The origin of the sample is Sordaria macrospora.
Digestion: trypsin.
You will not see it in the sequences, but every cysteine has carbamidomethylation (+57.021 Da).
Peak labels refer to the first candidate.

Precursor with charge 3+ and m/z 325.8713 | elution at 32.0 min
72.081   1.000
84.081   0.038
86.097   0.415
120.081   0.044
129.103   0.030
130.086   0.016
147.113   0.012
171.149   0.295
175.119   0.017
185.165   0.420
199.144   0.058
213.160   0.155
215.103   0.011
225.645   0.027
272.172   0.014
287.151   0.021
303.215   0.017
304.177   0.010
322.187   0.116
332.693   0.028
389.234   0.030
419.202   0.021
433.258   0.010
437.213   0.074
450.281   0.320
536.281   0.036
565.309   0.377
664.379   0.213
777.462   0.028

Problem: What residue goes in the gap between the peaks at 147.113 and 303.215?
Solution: The residue mass of arginine (R) is 156.101, which matches the gap of 156.102.

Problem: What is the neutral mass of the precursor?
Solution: M = (m/z − 1.00728) × 3 = 974.592 Da.

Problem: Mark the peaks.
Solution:
72.08: immonium V
185.17: internal-VL-CO
86.10: immonium L/I
565.31: y4
450.28: y3
171.15: a2
664.38: y5
213.16: internal-VL
199.14: b2
120.08: immonium F
84.08: immonium K-NH3
129.10: y1-H2O
389.23: y6^2
332.69: y5^2
777.46: y6
225.65: y3^2
419.20: internal-DFR
303.22: y2
130.09: y1-NH3
147.11: y1
215.10: internal-VD
433.26: y3-NH3
304.18: internal-FR

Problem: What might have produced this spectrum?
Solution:
  VVLVDFRK - 99%

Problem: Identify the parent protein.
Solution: Nudix hydrolase domain-containing protein (SMACR_04911, A0A8S8ZLJ3), residues 405 to 412.

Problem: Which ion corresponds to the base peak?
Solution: m/z 72.081 is immonium V: the immonium ion of valine.

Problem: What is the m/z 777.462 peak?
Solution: The peak at m/z 777.462 comes from y6, that is, the last 6 residues (LVDFRK), charge 1+.